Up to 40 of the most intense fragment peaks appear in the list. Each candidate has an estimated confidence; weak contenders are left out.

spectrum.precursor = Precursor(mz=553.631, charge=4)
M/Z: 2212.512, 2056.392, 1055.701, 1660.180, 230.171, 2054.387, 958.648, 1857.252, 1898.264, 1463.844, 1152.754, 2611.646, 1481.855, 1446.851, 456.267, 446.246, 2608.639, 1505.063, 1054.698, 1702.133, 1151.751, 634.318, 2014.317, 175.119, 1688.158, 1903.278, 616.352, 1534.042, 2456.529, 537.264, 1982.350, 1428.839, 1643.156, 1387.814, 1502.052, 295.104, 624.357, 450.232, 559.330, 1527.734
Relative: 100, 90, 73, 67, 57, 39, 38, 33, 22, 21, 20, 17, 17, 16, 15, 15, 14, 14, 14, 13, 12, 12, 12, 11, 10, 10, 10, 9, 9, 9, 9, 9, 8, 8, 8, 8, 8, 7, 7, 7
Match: (tmt)-SK(tmt)PK(tmt)K(tmt)PRPK(tmt) 0.60; alternatively something else 0.40
Fragment assignments:
| m/z | ion |
|---|---|
| 230.171 | whole tag |

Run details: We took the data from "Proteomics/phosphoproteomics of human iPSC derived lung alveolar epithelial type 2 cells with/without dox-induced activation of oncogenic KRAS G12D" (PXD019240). Organism of origin: Homo sapiens. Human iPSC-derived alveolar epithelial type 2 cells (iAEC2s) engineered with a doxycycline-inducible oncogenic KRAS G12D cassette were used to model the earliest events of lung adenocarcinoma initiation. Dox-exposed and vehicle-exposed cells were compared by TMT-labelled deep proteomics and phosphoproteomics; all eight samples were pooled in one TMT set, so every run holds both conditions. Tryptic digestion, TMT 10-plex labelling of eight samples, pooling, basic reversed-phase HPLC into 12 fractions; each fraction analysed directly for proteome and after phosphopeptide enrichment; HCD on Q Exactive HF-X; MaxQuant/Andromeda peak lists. The sample: strain: iPSC line with NKX2-1 GFP and SFTPC tdTomato reporters; material: iPSC-derived alveolar epithelial type 2 cells; genotype: doxycycline-inducible KRAS G12D in AAVS1; extract: phosphopeptide enrichment; tmt mix: doxycycline vs vehicle. For digestion, trypsin was used. Acquired on Q Exactive HF-X. The peak lists were processed by MaxQuant, which moves fragments of known charge to their 1+ m/z.